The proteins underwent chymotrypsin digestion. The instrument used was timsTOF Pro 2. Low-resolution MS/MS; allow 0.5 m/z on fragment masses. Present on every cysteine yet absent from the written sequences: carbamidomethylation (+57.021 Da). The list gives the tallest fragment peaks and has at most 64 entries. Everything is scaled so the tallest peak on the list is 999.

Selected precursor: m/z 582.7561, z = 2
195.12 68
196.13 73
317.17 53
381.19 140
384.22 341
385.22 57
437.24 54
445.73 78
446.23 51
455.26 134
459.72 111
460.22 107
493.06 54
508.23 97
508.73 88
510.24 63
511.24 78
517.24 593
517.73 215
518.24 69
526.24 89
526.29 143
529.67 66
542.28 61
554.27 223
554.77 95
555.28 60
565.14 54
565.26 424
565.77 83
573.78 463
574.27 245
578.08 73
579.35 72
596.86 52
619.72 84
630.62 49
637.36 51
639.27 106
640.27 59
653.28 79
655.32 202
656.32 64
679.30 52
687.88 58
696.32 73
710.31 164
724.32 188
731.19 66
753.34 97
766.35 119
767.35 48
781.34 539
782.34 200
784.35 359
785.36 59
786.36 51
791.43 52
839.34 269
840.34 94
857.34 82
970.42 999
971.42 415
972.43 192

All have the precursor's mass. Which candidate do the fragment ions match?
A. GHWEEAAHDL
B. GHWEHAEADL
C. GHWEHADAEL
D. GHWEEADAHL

The answer is A. In terms of matched b and y ions, the counts are 15 for A, 10 for B, 9 for C and 12 for D.

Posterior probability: 99%
Peak annotations:
- 195.12: b2
- 381.19: b3
- 384.22: y3
- 385.22: y3 isotope
- 437.24: y4-H2O
- 455.26: y4
- 459.72: b8++
- 508.23: y5-H2O
- 510.24: b4
- 517.24: b9++
- 526.29: y5
- 554.27: y9++
- 573.78: precursor-H2O++
- 637.36: y6-H2O
- 639.27: b5
- 640.27: b5 isotope
- 655.32: y6
- 656.32: y6 isotope
- 710.31: b6
- 753.34: a7
- 766.35: y7-H2O
- 767.35: y7-H2O isotope
- 781.34: b7
- 782.34: b7 isotope
- 784.35: y7
- 785.36: y7 isotope
- 970.42: y8
- 971.42: y8 isotope